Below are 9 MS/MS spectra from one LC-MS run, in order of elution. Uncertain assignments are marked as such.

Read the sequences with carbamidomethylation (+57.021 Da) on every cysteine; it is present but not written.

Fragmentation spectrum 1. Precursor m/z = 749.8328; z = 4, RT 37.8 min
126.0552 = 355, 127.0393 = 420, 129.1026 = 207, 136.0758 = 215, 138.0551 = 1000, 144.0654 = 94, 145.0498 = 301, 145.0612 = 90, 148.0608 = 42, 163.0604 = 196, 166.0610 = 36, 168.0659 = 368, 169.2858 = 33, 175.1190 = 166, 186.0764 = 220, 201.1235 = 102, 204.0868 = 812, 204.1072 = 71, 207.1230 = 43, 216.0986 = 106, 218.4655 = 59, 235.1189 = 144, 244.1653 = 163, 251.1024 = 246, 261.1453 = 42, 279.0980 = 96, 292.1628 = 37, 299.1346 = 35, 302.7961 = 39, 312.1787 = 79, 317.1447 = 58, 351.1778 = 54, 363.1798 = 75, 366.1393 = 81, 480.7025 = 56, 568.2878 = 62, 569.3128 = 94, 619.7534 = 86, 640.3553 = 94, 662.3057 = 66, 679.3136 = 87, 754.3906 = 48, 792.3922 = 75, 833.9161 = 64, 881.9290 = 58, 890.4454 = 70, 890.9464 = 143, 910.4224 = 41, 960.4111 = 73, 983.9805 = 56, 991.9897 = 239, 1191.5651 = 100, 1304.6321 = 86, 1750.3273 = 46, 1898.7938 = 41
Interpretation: SGATPHQIAYN[Glycan:HexNAc2Hex5]ASGIHR
Confidence: 90%
Precursor error: -0.7 ppm
Share of listed intensity explained: 57%
Cleavages seen: 10 of 16
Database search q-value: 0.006
Residues whose order the peaks leave open: S1-G2, P5-Q7, A9-Y10, S13-I15
Interpreted peaks: imm(Y) at 136.0758, oxonium HexNAc fragment at 138.0551, oxonium HexNAc fragment at 144.0654, b2 at 145.0612, oxonium HexNAc-2H2O at 168.0659, y1 at 175.1190, oxonium HexNAc-H2O at 186.0764, oxonium HexNAc at 204.0868, internal PH-28 at 207.1230, b3 at 216.0986, internal PH at 235.1189, b4-18 at 299.1346, y2 at 312.1787, b4 at 317.1447, internal PHQ at 363.1798, oxonium HexHexNAc at 366.1393, y5 at 569.3128, y6 at 640.3553, b7 at 679.3136, y7 at 754.3906, b8 at 792.3922, Y0^2 at 890.4454, Y0^2 13C at 890.9464, Y1^2 at 991.9897

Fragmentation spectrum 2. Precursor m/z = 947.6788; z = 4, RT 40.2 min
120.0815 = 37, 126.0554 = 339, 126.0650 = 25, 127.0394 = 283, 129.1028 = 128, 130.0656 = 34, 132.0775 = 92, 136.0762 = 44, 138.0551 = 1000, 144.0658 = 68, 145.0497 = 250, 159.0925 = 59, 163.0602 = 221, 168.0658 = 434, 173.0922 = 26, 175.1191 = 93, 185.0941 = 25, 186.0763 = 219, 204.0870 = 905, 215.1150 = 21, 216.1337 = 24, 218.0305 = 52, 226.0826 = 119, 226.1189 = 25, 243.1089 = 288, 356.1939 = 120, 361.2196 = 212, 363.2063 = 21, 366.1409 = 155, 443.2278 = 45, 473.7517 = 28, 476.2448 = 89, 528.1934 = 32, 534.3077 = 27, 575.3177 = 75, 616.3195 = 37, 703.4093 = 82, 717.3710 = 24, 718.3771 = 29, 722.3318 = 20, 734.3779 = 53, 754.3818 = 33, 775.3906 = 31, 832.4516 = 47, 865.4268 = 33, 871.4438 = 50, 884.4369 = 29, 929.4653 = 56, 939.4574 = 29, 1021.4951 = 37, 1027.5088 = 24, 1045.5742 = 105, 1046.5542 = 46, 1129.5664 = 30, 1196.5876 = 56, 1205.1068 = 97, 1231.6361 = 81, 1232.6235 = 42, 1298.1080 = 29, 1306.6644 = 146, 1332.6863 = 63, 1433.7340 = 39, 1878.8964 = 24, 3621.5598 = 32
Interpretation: NQISKYN[Glycan:HexNAc2Hex6]QTTWVNEKVDSVR
Confidence: 90%
Precursor error: +0.5 ppm
Share of listed intensity explained: 70%
Cleavages seen: 15 of 19
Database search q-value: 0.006
Residues whose order the peaks leave open: N1-Q2, K5-Y6, N7-Q8, S18-V19
Interpreted peaks: imm(Y) at 136.0762, oxonium HexNAc fragment at 138.0551, oxonium HexNAc fragment at 144.0658, imm(W) at 159.0925, oxonium HexNAc-2H2O at 168.0658, y1 at 175.1191, oxonium HexNAc-H2O at 186.0763, oxonium HexNAc at 204.0870, a2 at 215.1150, internal SK at 216.1337, b2-17 at 226.0826, b2 at 243.1089, b3 at 356.1939, y3 at 361.2196, oxonium HexHexNAc at 366.1409, b4 at 443.2278, y8^2 at 473.7517, y4 at 476.2448, oxonium Hex2HexNAc at 528.1934, y5 at 575.3177, y10^2 at 616.3195, y6 at 703.4093, y12^2 at 717.3710, b6 at 734.3779, y7 at 832.4516, Y1^3 at 871.4438, y8-17 at 929.4653, y17^2 at 1027.5088, y9 at 1045.5742, Y0^2 at 1205.1068, y10 at 1231.6361, Y1^2 at 1306.6644, y11 at 1332.6863, y12 at 1433.7340

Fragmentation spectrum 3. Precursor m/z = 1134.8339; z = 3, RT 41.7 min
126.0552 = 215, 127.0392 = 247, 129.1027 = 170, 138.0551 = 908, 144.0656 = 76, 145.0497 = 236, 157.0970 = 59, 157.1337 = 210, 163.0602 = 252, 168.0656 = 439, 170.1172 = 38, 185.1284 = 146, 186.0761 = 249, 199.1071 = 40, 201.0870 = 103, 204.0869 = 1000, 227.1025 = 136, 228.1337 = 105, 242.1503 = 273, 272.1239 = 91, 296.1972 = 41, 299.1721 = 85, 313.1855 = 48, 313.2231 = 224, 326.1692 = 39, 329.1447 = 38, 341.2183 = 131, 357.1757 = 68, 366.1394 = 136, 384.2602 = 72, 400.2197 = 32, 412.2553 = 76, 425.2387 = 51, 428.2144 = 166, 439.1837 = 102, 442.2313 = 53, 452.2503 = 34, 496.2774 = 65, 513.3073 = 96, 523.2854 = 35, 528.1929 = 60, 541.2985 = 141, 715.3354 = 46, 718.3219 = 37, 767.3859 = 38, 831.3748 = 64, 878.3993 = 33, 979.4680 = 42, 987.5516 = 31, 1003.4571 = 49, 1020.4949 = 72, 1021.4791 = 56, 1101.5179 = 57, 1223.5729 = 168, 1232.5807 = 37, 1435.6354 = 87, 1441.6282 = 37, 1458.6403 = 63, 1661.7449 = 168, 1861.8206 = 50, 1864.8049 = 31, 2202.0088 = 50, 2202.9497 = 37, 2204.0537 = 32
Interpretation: no peptide assigned

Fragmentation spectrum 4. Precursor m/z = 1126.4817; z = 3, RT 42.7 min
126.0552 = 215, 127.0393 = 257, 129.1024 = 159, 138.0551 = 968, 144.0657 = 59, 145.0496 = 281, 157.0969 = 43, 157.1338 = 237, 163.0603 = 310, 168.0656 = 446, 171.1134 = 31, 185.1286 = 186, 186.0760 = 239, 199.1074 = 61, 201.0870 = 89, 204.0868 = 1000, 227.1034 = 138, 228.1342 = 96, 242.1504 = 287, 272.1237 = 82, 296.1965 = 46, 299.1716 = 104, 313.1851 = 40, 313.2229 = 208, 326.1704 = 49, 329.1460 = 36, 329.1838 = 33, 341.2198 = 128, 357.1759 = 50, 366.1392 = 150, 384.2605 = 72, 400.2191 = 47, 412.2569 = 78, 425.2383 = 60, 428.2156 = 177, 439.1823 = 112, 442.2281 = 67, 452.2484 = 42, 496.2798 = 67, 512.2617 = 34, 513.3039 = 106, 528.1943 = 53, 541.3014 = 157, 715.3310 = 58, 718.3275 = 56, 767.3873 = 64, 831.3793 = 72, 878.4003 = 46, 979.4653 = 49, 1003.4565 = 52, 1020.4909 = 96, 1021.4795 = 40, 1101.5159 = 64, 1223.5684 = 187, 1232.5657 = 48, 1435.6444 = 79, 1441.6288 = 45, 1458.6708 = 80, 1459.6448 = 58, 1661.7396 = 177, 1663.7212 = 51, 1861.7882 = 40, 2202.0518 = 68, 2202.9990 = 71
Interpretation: no confident match

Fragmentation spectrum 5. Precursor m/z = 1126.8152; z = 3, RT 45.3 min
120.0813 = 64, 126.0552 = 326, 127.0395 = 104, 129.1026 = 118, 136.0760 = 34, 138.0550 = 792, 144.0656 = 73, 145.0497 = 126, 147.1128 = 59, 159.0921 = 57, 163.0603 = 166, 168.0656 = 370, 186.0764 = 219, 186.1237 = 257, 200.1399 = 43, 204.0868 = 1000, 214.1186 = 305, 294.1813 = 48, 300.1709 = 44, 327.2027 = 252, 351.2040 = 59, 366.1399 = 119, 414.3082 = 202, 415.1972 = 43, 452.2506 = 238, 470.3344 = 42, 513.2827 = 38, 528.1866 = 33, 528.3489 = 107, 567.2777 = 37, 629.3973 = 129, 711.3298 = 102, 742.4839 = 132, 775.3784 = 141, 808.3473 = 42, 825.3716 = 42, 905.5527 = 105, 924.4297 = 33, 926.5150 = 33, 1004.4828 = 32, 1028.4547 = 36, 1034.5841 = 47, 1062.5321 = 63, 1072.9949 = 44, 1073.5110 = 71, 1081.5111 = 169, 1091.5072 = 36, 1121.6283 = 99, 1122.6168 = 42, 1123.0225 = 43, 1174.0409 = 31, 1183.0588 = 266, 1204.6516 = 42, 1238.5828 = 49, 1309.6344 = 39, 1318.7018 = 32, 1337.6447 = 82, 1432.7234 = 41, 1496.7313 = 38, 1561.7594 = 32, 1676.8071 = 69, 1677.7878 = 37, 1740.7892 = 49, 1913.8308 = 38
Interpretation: NLFREDQTSFVN[Glycan:HexNAc2Hex5]GSDTGFK
Confidence: 90%
Precursor error: -2.0 ppm
Share of listed intensity explained: 64%
Cleavages seen: 11 of 18
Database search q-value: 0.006
Residues whose order the peaks leave open: N1-D6, Q7-T8, G13-S14
Interpreted peaks: imm(F) at 120.0813, y1-18 at 129.1026, oxonium HexNAc fragment at 138.0550, oxonium HexNAc fragment at 144.0656, y1 at 147.1128, oxonium HexNAc-2H2O at 168.0656, oxonium HexNAc-H2O at 186.0764, internal VN-28 at 186.1237, a2 at 200.1399, oxonium HexNAc at 204.0868, internal VN at 214.1186, y2 at 294.1813, y3 at 351.2040, oxonium HexHexNAc at 366.1399, y4 at 452.2506, oxonium Hex2HexNAc at 528.1866, y5 at 567.2777, y7 at 711.3298, b6 at 775.3784, y8-17 at 808.3473, y8 at 825.3716, y9 at 924.4297, b8 at 1004.4828, b9-18 at 1073.5110, Y0^2 at 1081.5111, b9 at 1091.5072, Y1^2 at 1183.0588, b10 at 1238.5828, b11 at 1337.6447

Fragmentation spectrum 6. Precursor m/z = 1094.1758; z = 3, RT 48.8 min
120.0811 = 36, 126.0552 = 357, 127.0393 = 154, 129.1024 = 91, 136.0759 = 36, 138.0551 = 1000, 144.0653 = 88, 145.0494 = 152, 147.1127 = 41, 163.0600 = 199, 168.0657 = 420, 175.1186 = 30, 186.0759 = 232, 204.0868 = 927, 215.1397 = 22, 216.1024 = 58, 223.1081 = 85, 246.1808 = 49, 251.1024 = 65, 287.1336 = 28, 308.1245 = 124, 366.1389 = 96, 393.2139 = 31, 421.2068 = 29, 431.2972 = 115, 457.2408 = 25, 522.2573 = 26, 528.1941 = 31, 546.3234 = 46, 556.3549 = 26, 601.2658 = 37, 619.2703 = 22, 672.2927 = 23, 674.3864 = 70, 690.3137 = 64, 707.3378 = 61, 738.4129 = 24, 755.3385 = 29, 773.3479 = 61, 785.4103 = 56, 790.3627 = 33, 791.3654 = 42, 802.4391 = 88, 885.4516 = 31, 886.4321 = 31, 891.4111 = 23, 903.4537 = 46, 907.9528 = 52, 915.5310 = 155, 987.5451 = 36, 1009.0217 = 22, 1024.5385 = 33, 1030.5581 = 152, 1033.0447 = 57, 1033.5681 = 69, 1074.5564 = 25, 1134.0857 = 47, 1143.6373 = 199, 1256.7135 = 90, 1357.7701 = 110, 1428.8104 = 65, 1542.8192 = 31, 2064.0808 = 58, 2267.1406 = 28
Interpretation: SYGLTN[Glycan:HexNAc2Hex5]ATIIDIQQDGKVK
Confidence: 90%
Precursor error: -2.2 ppm
Share of listed intensity explained: 75%
Cleavages seen: 16 of 18
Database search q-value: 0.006
Residues whose order the peaks leave open: S1-Y2, G16-K17
Interpreted peaks: y1-18 at 129.1024, imm(Y) at 136.0759, oxonium HexNAc fragment at 138.0551, oxonium HexNAc fragment at 144.0653, y1 at 147.1127, oxonium HexNAc-2H2O at 168.0657, oxonium HexNAc-H2O at 186.0759, oxonium HexNAc at 204.0868, internal LT at 215.1397, a2 at 223.1081, y2 at 246.1808, b2 at 251.1024, internal TNA at 287.1336, b3 at 308.1245, oxonium HexHexNAc at 366.1389, y7-17^2 at 393.2139, b4 at 421.2068, y4 at 431.2972, b5 at 522.2573, oxonium Hex2HexNAc at 528.1941, y5 at 546.3234, b6-17 at 619.2703, y6 at 674.3864, b7-17 at 690.3137, b7 at 707.3378, y7-17 at 785.4103, b8-18 at 790.3627, b8-17 at 791.3654, y7 at 802.4391, b9-18 at 903.4537, y8 at 915.5310, y9 at 1030.5581, Y1^2 at 1134.0857, y10 at 1143.6373, y11 at 1256.7135, y12 at 1357.7701, y13 at 1428.8104, Y0 at 2064.0808, Y1 at 2267.1406

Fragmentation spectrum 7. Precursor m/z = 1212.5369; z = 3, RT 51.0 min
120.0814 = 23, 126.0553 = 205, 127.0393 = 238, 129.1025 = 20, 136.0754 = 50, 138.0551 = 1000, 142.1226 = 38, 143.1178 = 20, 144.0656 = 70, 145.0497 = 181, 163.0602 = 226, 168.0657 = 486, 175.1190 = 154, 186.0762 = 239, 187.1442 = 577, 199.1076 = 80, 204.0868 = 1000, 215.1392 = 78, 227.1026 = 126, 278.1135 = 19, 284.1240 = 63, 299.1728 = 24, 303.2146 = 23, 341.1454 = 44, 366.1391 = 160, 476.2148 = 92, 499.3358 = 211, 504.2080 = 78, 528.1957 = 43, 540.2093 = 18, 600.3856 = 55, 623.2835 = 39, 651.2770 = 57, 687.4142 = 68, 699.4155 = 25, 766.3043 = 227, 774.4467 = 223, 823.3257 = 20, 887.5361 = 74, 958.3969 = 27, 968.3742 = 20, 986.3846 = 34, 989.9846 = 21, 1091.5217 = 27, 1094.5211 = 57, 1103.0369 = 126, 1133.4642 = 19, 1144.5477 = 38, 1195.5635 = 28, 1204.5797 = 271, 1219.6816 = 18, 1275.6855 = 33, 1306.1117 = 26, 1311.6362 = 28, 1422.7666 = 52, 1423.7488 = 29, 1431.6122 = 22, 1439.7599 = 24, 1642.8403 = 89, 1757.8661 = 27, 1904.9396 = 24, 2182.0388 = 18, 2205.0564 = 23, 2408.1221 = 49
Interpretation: unknown

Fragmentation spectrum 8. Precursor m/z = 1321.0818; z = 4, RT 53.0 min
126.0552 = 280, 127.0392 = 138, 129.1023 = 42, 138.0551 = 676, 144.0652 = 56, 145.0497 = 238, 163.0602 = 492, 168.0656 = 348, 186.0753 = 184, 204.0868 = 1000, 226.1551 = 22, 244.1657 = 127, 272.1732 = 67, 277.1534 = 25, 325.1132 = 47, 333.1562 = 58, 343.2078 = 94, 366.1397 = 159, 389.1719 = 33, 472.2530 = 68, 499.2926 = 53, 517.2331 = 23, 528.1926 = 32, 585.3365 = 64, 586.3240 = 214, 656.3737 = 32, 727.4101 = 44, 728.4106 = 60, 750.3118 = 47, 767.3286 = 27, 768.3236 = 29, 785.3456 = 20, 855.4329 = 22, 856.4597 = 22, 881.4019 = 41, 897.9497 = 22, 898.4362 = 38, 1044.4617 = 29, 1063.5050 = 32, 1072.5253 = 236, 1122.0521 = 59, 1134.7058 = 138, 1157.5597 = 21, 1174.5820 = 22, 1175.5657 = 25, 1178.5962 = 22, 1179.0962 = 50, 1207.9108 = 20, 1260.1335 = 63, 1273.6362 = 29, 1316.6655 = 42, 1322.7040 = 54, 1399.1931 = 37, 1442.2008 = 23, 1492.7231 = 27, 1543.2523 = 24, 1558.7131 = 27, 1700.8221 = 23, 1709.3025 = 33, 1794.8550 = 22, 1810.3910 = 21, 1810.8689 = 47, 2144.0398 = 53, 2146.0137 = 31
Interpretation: no confident match

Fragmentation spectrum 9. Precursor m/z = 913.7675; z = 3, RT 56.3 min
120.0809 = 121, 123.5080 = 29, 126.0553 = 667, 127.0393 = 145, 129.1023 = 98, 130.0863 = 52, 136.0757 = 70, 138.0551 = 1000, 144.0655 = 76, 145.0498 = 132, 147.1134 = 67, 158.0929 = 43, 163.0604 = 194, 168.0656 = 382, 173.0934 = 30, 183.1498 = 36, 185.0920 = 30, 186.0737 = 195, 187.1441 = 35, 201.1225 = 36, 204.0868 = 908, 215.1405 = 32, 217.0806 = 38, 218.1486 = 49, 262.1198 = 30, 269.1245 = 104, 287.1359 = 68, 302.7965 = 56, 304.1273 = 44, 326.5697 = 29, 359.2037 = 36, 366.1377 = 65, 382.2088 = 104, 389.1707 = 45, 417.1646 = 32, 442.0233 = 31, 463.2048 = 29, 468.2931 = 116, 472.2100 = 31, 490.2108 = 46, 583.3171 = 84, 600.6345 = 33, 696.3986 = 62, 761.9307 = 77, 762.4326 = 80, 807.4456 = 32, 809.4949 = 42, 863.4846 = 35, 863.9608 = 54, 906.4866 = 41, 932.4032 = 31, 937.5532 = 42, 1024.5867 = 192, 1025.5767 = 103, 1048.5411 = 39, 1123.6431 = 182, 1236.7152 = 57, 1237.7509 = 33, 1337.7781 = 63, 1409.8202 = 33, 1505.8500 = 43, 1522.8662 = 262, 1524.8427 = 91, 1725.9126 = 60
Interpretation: N[Glycan:HexNAc2Hex5]ATIVSQILDHIAK
Confidence: 90%
Precursor error: +2.3 ppm
Share of listed intensity explained: 66%
Cleavages seen: 11 of 13
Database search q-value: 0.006
Residues whose order the peaks leave open: N1-A2, H11-I12
Interpreted peaks: y1-18 at 129.1023, y1-17 at 130.0863, oxonium HexNAc fragment at 138.0551, oxonium HexNAc fragment at 144.0655, y1 at 147.1134, a2 at 158.0929, oxonium HexNAc-2H2O at 168.0656, internal AT at 173.0934, oxonium HexNAc-H2O at 186.0737, internal TI-28 at 187.1441, y2-17 at 201.1225, oxonium HexNAc at 204.0868, internal TI at 215.1405, y2 at 218.1486, b3-18 at 269.1245, b3 at 287.1359, oxonium HexHexNAc at 366.1377, b4-18 at 382.2088, y4 at 468.2931, y5 at 583.3171, y6 at 696.3986, Y0^2 at 761.9307, Y0^2 13C at 762.4326, y7 at 809.4949, Y1^2 at 863.4846, y8 at 937.5532, y9 at 1024.5867, y10 at 1123.6431, y11 at 1236.7152, y12 at 1337.7781, Y0 at 1522.8662, Y1 at 1725.9126

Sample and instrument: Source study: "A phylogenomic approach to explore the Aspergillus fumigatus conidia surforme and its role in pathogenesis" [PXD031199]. The sample: material: conidial surface peptides (trypsin shaving); medium: potato dextrose agar. Enzyme used for proteolysis: trypsin. MS instrument: Q Exactive HF.